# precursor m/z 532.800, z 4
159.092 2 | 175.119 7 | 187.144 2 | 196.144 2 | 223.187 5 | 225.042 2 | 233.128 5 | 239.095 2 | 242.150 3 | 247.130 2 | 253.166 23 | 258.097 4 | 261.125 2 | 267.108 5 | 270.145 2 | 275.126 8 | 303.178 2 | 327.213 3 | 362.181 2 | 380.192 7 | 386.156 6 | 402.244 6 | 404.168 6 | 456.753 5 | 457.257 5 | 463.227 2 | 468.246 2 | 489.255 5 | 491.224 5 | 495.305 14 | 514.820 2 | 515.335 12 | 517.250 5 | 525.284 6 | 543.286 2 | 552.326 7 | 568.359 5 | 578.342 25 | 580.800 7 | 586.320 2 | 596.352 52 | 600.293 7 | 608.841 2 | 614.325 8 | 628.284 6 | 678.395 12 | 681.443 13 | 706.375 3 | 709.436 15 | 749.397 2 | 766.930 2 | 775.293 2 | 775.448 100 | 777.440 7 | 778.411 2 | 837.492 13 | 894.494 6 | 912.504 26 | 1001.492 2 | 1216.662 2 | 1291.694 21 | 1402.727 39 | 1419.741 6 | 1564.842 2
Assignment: (+57.02)-IRPATLQIEHHPYLVQR
Confidence: medium, 70%
Could also be: something else [very low, 30%]
Precursor neutral mass: 2127.171 Da
Ion assignments: 175.119 [y1], 303.178 [y2], 402.244 [y3], 515.335 [y4], 678.395 [y5], 775.448 [y6], 912.504 [y7], 456.753 [y7++], 525.284 [y8++], 1291.694 [y10], 1419.741 [y11], 766.930 [y12++], 327.213 [b2], 495.305 [b4], 596.352 [b5], 709.436 [b6], 837.492 [b7], 1216.662 [b10], 608.841 [b10++], 580.800 [y9-H2O++], 1402.727 [y11-NH3], 578.342 [b5-H2O], 568.359 [a5], 681.443 [a6], 233.128 [int PY-CO], 242.150 [int LQ], 247.130 [int HH-CO], 261.125 [int PY], 267.108 [int EH], 270.145 [int PAT], 275.126 [int HH], 362.181 [int IEH-H2O], 380.192 [int IEH], 386.156 [int EHH-H2O], 404.168 [int EHH], 517.250 [int IEHH], 457.257 [y7++ M+1]

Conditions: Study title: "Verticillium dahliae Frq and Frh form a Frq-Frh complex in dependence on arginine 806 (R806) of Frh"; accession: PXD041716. Sample from Verticillium dahliae JR2. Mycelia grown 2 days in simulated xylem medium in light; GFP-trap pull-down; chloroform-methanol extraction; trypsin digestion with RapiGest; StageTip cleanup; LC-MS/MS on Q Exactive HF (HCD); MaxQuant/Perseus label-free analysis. Recorded for this sample: strain: JR2; material: mycelium; medium: simulated xylem medium; time: 2 days; extract: GFP pull-down eluate. Enzyme: trypsin. The mass spectrometer used for acquisition was Q Exactive HF. Note that fragments of known charge are reported as if singly charged.